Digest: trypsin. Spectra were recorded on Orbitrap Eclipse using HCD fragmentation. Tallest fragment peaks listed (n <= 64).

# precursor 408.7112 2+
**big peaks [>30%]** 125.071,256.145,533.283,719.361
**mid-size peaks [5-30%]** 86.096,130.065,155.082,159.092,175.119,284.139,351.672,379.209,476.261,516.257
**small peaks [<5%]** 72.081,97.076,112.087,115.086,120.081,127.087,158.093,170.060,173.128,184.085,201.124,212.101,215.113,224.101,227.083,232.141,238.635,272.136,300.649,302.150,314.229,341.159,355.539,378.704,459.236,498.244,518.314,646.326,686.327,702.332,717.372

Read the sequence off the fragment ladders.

Precursor record: m/z 408.7112 | charge 2+ | neutral mass 815.408 Da.

Series: y; read from: C-terminus; start: water plus a proton (19.018):
y1 175.119: +156.101 = R
y2 232.141: +57.022 = G
y3 379.209: +147.068 = F
y4 476.261: +97.052 = P
y5 533.283: +57.022 = G
y6 719.361: +186.078 = W
Final y -> MH+: 97.05 = P

The b series is read from the N-terminus and starts from a proton (1.007):
b2 284.139: +283.132 = possibly P + W (order not shown)
b3 341.159: +57.020 = G

The peptide that matches is PWGPFGR, with a calculated mass of 815.408 Da.

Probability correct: 99%
Fragment assignments:
- 175.12: y1
- 232.14: y2
- 379.21: y3
- 476.26: y4
- 238.64: y4^2+
- 533.28: y5
- 719.36: y6
- 284.14: b2
- 341.16: b3
- 158.09: y1-NH3
- 215.11: y2-NH3
- 459.24: y4-NH3
- 516.26: y5-NH3
- 702.33: y6-NH3
- 351.67: y6-NH3^2+
- 256.15: a2
- 127.09: internal GP-CO
- 155.08: internal GP
- 302.15: internal GPF
- 112.09: Imm-R-NH3
- 120.08: Imm-F
- 159.09: Imm-W